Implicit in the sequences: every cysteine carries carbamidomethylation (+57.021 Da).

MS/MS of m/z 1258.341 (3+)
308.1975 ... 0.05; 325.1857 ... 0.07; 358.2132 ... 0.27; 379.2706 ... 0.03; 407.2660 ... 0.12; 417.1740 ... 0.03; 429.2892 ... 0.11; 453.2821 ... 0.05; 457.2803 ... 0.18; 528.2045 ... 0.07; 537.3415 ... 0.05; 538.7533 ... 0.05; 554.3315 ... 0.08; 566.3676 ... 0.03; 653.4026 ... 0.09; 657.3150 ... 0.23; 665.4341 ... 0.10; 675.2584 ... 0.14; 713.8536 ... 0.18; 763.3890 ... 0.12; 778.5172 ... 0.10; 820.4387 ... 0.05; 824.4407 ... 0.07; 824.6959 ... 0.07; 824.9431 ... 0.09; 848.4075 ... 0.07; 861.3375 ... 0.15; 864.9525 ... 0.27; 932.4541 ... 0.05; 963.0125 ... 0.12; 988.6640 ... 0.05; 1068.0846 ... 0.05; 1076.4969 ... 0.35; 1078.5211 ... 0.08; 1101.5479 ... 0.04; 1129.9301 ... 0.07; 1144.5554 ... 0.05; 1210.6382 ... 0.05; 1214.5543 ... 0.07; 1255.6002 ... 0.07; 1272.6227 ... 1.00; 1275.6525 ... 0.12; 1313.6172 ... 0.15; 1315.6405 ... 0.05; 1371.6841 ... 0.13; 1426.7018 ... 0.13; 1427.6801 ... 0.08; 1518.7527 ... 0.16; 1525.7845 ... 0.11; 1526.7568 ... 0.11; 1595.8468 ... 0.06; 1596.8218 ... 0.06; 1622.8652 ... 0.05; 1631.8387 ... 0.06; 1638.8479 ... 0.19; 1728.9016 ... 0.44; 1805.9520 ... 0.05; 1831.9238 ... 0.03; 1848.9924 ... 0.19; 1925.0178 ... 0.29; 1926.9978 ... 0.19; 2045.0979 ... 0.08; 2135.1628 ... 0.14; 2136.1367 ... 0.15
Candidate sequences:
- [Carbamyl]-GSQTEEWKPQVIVLPIPVPIFVPVPMHLYCQK | 99%
Mods: carbamylation on the N-terminus
Formula: C177H274N42O45S2
Matched intensity: 75%
Bond coverage: 16 of 31
From protein: Zinc finger MYM-type protein 3 (ZMYM3, Q14202)
Identified fragments:
308.1975 ... 0.05 internal PIP; 325.1857 ... 0.07 internal PQV; 358.2132 ... 0.27 internal PIF; 379.2706 ... 0.03 n/a; 407.2660 ... 0.12 internal PIPV; 417.1740 ... 0.03 b4; 429.2892 ... 0.11 n/a; 453.2821 ... 0.05 internal KPQV; 457.2803 ... 0.18 internal VPIF; 528.2045 ... 0.07 b5-H2O; 537.3415 ... 0.05 internal PQVIV; 538.7533 ... 0.05 y8 2+; 554.3315 ... 0.08 internal PVPIF; 566.3676 ... 0.03 n/a; 653.4026 ... 0.09 internal PVPIFV; 657.3150 ... 0.23 b11 2+; 665.4341 ... 0.10 n/a; 675.2584 ... 0.14 b6; 713.8536 ... 0.18 b12 2+; 763.3890 ... 0.12 b13 2+; 778.5172 ... 0.10 n/a; 820.4387 ... 0.05 n/a; 824.4407 ... 0.07 n/a; 824.6959 ... 0.07 n/a; 824.9431 ... 0.09 n/a; 848.4075 ... 0.07 y6; 861.3375 ... 0.15 b7; 864.9525 ... 0.27 y14 2+; 932.4541 ... 0.05 n/a; 963.0125 ... 0.12 y16 2+; 988.6640 ... 0.05 n/a; 1068.0846 ... 0.05 y18 2+; 1076.4969 ... 0.35 y8; 1078.5211 ... 0.08 n/a; 1101.5479 ... 0.04 n/a; 1129.9301 ... 0.07 n/a; 1144.5554 ... 0.05 n/a; 1210.6382 ... 0.05 n/a; 1214.5543 ... 0.07 b10; 1255.6002 ... 0.07 y10-NH3; 1272.6227 ... 1.00 y10; 1275.6525 ... 0.12 n/a; 1313.6172 ... 0.15 b11; 1315.6405 ... 0.05 n/a; 1371.6841 ... 0.13 y11; 1426.7018 ... 0.13 b12; 1427.6801 ... 0.08 n/a; 1518.7527 ... 0.16 y12; 1525.7845 ... 0.11 b13; 1526.7568 ... 0.11 n/a; 1595.8468 ... 0.06 n/a; 1596.8218 ... 0.06 n/a; 1622.8652 ... 0.05 n/a; 1631.8387 ... 0.06 y13; 1638.8479 ... 0.19 b14; 1728.9016 ... 0.44 y14; 1805.9520 ... 0.05 n/a; 1831.9238 ... 0.03 n/a; 1848.9924 ... 0.19 b16; 1925.0178 ... 0.29 y16; 1926.9978 ... 0.19 n/a; 2045.0979 ... 0.08 b18; 2135.1628 ... 0.14 y18; 2136.1367 ... 0.15 n/a

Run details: Species sampled: Homo sapiens. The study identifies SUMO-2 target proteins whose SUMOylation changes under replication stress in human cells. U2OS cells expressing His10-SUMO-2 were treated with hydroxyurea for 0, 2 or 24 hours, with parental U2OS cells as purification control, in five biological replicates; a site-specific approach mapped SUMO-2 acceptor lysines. Sample details: strain: U2OS; treatment: hydroxyurea; time: 24 h; extract: His10-SUMO-2 conjugate purification (denaturing). Proteins were digested with trypsin. The technique used to fragment the peptides was HCD.